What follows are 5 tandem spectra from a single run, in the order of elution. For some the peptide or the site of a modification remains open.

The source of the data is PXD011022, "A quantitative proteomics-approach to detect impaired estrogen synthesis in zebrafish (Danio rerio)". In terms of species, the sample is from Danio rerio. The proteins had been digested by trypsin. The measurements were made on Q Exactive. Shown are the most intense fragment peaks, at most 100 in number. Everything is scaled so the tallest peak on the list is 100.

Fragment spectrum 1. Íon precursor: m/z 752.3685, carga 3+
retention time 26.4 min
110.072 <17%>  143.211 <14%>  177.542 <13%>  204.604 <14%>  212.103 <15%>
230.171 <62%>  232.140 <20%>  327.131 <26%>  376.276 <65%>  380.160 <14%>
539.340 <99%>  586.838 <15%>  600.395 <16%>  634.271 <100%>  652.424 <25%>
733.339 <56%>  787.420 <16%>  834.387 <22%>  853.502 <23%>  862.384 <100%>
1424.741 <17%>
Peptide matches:
1) (tmt)-EC(cam)DVEPNDNVNSIYK(tmt) as its M+1 isotope (75%)
2) (tmt)-EC(cam)DVEPNDN(deam)VNSIYK(tmt) (10%)
3) (tmt)-EC(cam)DVEPN(deam)DNVNSIYK(tmt) (10%)
The extra dalton could be deamidation or an isotope peak.
Protein: 10-formyltetrahydrofolate dehydrogenase (aldh1l1, E3NZ06) | Location: 151-165 | Precursor neutral mass: 2254.084 Da (M+1 peak)
Ions assigned (top candidate): 212.103 = int(PN) | 230.171 = cleaved tag | 327.131 = int(PND) | 376.276 = y1+ | 539.340 = y2+ | 634.271 = b3+ | 652.424 = y3+ | 733.339 = b4+ | 834.387 = a5+ | 853.502 = y5+ | 862.384 = b5+

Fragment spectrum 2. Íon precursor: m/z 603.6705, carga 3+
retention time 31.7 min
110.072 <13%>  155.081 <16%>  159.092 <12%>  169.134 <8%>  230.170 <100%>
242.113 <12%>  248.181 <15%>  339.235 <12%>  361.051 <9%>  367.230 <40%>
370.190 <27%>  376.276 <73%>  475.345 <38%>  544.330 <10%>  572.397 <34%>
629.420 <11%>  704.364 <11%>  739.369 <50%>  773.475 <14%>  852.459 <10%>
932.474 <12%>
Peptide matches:
1) (tmt)-HWADLSPGSGPVK(tmt) (99%)
Mods: a TMT 6/10/11-plex tag on the N-terminus and a TMT 6/10/11-plex tag on K13 | Explained intensity: 88% | Protein: Hemoglobin subunit alpha (hbaa1, Q90487) | Location: 46-58 | Precursor neutral mass: 1807.990 Da
Ions assigned: 110.072 = immonium H | 155.081 = int(PG) | 159.092 = immonium W | 230.170 = cleaved tag | 242.113 = int(SPG) | 339.235 = a1+ | 367.230 = b1+ | 370.190 = b4++ | 376.276 = y1+ | 475.345 = y2+ | 572.397 = y3+ | 629.420 = y4+ | 739.369 = b4+ | 773.475 = y6+ | 852.459 = b5+

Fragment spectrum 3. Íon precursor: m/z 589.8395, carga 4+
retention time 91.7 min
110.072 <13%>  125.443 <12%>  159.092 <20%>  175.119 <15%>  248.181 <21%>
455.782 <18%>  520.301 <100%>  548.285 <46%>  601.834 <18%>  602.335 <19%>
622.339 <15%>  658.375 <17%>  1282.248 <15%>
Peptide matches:
1) (tmt)-EATRVGVVLYSHVEVVVASL (50%)
Precursor neutral mass: 2355.329 Da
Ions assigned: 110.072 = immonium H | 520.301 = y10++ | 601.834 = y11++ | 602.335 = y11++ isotope | 658.375 = y12++

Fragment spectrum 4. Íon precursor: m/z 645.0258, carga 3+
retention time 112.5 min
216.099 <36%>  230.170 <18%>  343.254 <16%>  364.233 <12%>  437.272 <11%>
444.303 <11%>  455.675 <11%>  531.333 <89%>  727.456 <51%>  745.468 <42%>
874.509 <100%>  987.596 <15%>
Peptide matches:
1) (tmt)-ITSITELVDANTLVNT (90%)
Mods: a TMT 6/10/11-plex tag on the N-terminus | Explained intensity: 92% | Protein: Fatty acid binding protein 1-B.1 (fabp1b.1, Q4VBT1) | Location: 97-112 | Precursor neutral mass: 1932.056 Da
Ions assigned: 216.099 = y2-H2O+ | 230.170 = cleaved tag | 343.254 = b1+ | 444.303 = b2+ | 531.333 = b3+ | 727.456 = b5-H2O+ | 745.468 = b5+ | 874.509 = b6+ | 987.596 = b7+

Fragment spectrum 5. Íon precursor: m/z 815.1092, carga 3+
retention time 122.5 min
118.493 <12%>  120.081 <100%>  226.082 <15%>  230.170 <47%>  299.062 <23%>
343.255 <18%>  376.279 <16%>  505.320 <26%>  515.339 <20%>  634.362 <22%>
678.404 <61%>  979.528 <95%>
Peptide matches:
1) (tmt)-LATYVSDFVNELNLEEK(tmt) as its M+1 isotope (90%)
Mods: a TMT 6/10/11-plex tag on the N-terminus and a TMT 6/10/11-plex tag on K17 | Explained intensity: 89% | Protein: Apolipoprotein Bb, tandem duplicate 1 isoform X1 (apobb.1, A0A8M2B7H0) | Location: 1973-1989 | Precursor neutral mass: 2442.306 Da (M+1 peak)
Ions assigned: 120.081 = immonium F | 230.170 = cleaved tag | 343.255 = b1+ | 376.279 = y1+ | 505.320 = y2+ | 515.339 = b3+ | 634.362 = y3+ | 678.404 = b4+ | 979.528 = b7+